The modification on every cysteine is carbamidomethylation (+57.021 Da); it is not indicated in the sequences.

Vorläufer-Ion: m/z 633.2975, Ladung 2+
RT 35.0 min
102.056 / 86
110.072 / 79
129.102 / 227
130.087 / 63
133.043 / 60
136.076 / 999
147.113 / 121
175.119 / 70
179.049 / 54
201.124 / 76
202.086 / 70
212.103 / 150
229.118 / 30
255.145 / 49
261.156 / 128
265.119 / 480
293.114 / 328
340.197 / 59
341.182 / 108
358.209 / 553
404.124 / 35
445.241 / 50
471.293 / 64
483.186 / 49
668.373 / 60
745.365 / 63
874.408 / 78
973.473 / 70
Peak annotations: 147.113 is y1 | 261.156 is y2 | 358.209 is y3 | 471.293 is y4 | 745.365 is y6 | 874.408 is y7 | 973.473 is y8 | 293.114 is b2 | 129.102 is y1-H2O | 130.087 is y1-NH3 | 340.197 is y3-H2O | 341.182 is y3-NH3 | 265.119 is a2 | 201.124 is EV-CO internal | 212.103 is PN internal | 229.118 is EV internal | 404.124 is ENC internal | 102.056 is imm E | 133.043 is imm C(cam) | 136.076 is imm Y
Peptide: YEVENCLPNK, probability 99%
Mass error: +3.7 ppm | Share of listed intensity explained: 89% | Source protein: Alpha-2-macroglobulin (A2M, F6QAD8)

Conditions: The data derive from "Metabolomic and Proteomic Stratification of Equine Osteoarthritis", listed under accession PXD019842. Species of origin: Equus caballus. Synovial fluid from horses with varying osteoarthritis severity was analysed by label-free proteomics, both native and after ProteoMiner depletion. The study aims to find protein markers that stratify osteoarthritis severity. Conditions of this sample: material: synovial fluid; extract: ProteoMiner depleted. The digesting enzyme was trypsin. Measurements were performed with Q Exactive as the instrument.